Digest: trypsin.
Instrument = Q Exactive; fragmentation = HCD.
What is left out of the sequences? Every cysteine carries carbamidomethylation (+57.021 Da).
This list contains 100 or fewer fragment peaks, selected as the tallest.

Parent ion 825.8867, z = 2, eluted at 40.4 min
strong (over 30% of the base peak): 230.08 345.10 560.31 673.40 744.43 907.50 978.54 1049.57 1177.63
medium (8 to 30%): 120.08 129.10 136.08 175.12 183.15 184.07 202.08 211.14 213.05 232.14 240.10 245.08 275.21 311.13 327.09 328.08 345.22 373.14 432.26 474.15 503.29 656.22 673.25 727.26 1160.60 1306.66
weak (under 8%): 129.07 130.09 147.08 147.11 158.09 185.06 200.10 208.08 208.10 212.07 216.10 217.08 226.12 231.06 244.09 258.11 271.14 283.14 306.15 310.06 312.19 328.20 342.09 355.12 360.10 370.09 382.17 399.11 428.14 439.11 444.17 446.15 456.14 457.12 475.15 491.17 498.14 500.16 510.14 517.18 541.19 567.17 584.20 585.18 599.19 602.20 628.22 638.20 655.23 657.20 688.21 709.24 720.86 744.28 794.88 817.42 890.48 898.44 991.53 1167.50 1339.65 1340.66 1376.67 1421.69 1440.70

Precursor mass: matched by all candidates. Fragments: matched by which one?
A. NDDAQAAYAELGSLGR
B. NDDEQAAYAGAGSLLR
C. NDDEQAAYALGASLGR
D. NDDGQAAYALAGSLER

C. Tally of matched b and y ions: 8 for A, 15 for B, 20 for C and 5 for D.

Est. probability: 99%
Interpreted peaks: 907.50 is y9, 978.54 is y10, 560.31 is y6, 1049.57 is y11, 744.43 is y8, 230.08 is b2, 673.40 is y7, 345.10 is b3, 1177.63 is y12, 432.26 is y4, 474.15 is b4, 175.12 is y1, 503.29 is y5, 245.08 is int(DE), 232.14 is y2, 327.09 is b3-H2O, 136.08 is imm. Y, 373.14 is int(DEQ), 673.25 is b6, 202.08 is a2, 240.10 is int(EQ-H2O), 328.08 is b3-NH3, 1306.66 is y13, 1160.60 is y12-NH3, 345.22 is y3, 727.26 is b7-NH3, 213.05 is b2-NH3, 585.18 is b5-NH3, 456.14 is b4-H2O, 744.28 is b7, 360.10 is int(DDE), 258.11 is int(EQ), 231.06 is int(DD), 457.12 is b4-NH3, 655.23 is b6-H2O, 602.20 is b5, 1421.69 is y14, 355.12 is int(DEQ-H2O), 200.10 is int(QA), 129.07 is int(GA), 444.17 is int(DEQA), 328.20 is y3-NH3, 342.09 is int(DDE-H2O), 158.09 is y1-NH3, 216.10 is int(GAS), 217.08 is int(DE-CO), 212.07 is b2-H2O, 271.14 is int(QAA)